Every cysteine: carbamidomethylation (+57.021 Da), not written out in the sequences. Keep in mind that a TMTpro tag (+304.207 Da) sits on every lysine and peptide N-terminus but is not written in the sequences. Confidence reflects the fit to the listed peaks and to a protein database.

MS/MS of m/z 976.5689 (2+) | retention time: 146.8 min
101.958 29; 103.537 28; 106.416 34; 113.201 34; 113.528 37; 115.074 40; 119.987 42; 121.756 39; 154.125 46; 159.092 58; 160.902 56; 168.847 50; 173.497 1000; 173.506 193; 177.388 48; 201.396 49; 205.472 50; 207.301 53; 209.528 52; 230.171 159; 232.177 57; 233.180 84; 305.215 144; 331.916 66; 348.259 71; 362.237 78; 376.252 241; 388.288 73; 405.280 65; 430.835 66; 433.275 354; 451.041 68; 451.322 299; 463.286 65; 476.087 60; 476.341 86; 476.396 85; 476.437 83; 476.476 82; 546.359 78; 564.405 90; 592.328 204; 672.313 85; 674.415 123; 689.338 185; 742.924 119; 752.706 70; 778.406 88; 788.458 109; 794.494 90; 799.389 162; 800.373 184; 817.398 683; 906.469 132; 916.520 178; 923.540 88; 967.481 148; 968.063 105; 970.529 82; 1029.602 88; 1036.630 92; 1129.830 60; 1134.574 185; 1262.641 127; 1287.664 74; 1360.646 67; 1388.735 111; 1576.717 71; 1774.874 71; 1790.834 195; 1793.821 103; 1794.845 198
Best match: QIQNQLEETLK
Certainty: 0.99
Modified residues: only the fixed ones | Theoretical neutral mass: 1951.1235 Da | Precursor error: -0.1 ppm | Intensity explained: 23% | Bond coverage: 9 of 10 | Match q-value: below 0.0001 | Species: Mus musculus | Measured neutral mass: 1951.123 Da | Residues whose order the peaks leave open: E8-T9
What each peak is: 305.215 -> intact tag; 405.280 -> a1; 433.275 -> b1; 451.322 -> y1; 546.359 -> b2; 564.405 -> y2; 674.415 -> b3; 788.458 -> b4; 794.494 -> y4; 916.520 -> b5; 923.540 -> y5; 968.063 -> p-NH3(2+); 1029.602 -> b6; 1036.630 -> y6; 1388.735 -> b9

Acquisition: Derived from Mus musculus. The proteins underwent trypsin digestion. The instrument was Orbitrap Fusion, and the fragmentation method was HCD.